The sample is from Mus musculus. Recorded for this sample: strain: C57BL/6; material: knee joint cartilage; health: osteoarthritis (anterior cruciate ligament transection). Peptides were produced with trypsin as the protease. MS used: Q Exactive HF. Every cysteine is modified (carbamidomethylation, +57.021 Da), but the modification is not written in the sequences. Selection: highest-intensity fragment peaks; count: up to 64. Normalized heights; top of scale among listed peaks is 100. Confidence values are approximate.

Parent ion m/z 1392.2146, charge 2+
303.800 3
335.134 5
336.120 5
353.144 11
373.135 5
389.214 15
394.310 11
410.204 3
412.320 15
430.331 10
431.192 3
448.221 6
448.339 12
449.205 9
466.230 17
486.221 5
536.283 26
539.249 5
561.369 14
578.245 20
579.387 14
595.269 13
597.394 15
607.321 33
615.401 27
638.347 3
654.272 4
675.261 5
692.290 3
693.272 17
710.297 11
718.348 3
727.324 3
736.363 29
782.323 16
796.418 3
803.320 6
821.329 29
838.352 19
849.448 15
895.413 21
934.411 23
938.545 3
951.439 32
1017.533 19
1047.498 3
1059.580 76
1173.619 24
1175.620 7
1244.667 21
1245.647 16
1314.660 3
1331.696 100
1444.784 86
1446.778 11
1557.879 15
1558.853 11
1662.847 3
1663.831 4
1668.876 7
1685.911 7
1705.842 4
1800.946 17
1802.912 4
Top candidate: PGKMQGTLEDQIIQANPLLEAFGNAK 90%
Calculated mass: 2782.4324 Da
Mass error: -6.4 ppm
Intensity explained: 26%
Cleavages seen: 8 of 25
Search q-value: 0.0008
Protein's organism: Mus musculus
Order not shown by the fragments: P1-Q14, P17-L18, G23-K26
Peak labels: 373.135 is internal-EDQ | 389.214 is y4 | 486.221 is internal-LEDQ | 536.283 is y5 | 607.321 is y6 | 718.348 is y7-H2O | 736.363 is y7 | 849.448 is y8 | 1059.580 is y10 | 1173.619 is y11 | 1244.667 is y12